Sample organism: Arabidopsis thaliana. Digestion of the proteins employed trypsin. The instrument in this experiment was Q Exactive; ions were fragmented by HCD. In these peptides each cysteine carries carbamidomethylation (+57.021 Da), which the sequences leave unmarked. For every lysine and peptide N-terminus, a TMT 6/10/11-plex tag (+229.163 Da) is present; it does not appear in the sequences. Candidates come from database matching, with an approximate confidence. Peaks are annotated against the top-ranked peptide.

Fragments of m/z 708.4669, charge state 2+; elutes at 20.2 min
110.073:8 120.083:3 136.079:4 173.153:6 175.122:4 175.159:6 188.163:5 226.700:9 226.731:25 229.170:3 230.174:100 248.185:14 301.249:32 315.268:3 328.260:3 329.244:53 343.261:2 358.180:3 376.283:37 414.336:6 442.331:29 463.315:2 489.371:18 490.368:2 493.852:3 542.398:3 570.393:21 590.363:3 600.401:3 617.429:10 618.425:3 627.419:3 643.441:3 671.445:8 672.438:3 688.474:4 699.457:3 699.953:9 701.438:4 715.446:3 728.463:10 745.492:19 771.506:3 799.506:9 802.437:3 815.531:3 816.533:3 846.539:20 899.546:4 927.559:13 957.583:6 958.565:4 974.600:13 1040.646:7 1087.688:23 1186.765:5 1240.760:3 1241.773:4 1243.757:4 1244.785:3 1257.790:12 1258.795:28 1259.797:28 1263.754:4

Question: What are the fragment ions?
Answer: 230.174 intact tag, 329.244 b1, 376.283 y1, 301.249 a1, 442.331 b2, 1087.688 y8, 570.393 b3, 846.539 y6, 745.492 y5, 489.371 y2, 927.559 b7, 974.600 y7, 728.463 b5, 617.429 y3, 699.953 p-NH3^2, 799.506 b6, 671.445 b4, 1040.646 b8, 957.583 y7-NH3, 414.336 a2, 688.474 y4, 771.506 a6, 358.180 internal-QTGA, 672.438 b4 M+1, 699.457 p-H2O^2, 618.425 y3 M+1, 643.441 a4, 542.398 a3, 600.401 y3-NH3, 490.368 y2 M+1

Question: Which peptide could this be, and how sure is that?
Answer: VIQTGAQLK (confidence 99%)

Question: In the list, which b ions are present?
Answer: b1, b2, b3, b4, b5, b6, b7 and b8.